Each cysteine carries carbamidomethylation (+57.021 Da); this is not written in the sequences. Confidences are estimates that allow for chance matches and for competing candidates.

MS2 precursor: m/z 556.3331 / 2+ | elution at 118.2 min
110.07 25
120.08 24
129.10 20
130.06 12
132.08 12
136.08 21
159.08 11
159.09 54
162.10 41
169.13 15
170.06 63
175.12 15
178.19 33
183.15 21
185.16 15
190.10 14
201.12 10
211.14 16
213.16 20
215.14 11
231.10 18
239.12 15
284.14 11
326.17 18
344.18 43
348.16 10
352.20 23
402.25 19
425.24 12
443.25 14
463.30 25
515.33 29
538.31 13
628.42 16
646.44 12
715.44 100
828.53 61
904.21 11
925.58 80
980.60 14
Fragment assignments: y1 +R = 175.12, y3 +IN = 402.25, y4 +I = 515.33, y5 +L = 628.42, y6 +S = 715.44, y7 +L = 828.53, y8 +P = 925.58, y8++ = 463.30, b2 +WP = 284.14, int PL-CO = 183.15, int LS = 201.12, int PL = 211.14, Imm-W = 159.09
Peptide: WPLSLIINR
Confidence: confident, 99%
PTMs: none
Monoisotopic mass: 1110.6550 Da
Share of listed intensity explained: 46%
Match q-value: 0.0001
Protein: Gamma-tubulin complex component 2 (TUBGCP2, Q9BSJ2)
Location: 624-632

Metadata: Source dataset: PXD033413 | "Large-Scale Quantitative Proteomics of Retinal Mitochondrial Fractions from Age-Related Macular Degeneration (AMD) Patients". Source organism: Homo sapiens. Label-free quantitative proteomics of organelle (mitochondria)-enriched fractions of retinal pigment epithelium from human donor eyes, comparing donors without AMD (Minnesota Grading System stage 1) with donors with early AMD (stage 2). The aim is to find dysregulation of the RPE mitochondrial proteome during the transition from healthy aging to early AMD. The sample: material: retinal pigment epithelium, organelle-enriched fraction; clinical group: early AMD (Minnesota Grading System stage 2). The peptides result from digestion with trypsin. Acquired on Orbitrap Fusion Lumos.